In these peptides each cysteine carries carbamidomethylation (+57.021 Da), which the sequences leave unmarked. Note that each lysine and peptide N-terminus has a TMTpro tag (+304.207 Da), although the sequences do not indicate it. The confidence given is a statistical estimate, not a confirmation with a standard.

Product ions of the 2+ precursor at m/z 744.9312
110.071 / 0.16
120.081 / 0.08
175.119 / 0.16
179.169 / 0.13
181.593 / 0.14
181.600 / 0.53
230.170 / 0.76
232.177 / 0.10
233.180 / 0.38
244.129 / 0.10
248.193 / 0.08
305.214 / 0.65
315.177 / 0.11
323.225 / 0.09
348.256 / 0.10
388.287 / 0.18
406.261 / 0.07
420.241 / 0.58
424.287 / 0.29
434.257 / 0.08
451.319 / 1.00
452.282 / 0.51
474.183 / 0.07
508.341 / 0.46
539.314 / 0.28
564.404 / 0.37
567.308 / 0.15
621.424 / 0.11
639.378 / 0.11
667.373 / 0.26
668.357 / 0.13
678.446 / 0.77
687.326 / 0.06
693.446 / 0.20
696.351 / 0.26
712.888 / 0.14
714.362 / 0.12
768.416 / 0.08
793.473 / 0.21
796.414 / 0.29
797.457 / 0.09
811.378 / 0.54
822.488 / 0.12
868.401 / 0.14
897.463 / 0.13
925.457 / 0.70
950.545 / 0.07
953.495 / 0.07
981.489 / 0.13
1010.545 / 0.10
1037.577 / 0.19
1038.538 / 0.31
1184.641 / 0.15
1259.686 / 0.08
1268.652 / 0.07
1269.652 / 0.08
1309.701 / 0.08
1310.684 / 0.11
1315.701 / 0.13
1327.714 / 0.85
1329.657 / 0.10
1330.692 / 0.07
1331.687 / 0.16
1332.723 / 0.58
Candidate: FSQEELK
Posterior probability: 95%
Other contenders: FSQEEIK (confidence 5%)
The sequence fits with Ile and with Leu.
Bond coverage: 6 of 6
Order not shown by the fragments: none
What each peak is for the leading candidate: 120.081 = immonium F | 305.214 = tag ion | 424.287 = a1 | 451.319 = y1 | 452.282 = b1 | 474.183 = internal-SQEE | 539.314 = b2 | 564.404 = y2 | 639.378 = a3 | 667.373 = b3 | 693.446 = y3 | 768.416 = a4 | 796.414 = b4 | 822.488 = y4 | 897.463 = a5 | 925.457 = b5 | 950.545 = y5 | 1010.545 = a6 | 1037.577 = y6 | 1038.538 = b6

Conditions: Source organism: Mus musculus. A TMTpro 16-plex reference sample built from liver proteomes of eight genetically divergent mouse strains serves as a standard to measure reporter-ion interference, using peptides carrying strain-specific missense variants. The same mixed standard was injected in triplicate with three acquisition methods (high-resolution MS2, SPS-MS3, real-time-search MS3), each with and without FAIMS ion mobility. Sample details: material: liver; mixed channels: liver from 8 mouse strains (129S1/SvImJ, A/J, C57BL/6J, CAST/EiJ, NOD/ShiLtJ, NZO/HlLtJ, PWK/PhJ, WSB/EiJ). Cleaved with trypsin. The instrument was Orbitrap Eclipse, and the fragmentation method was HCD.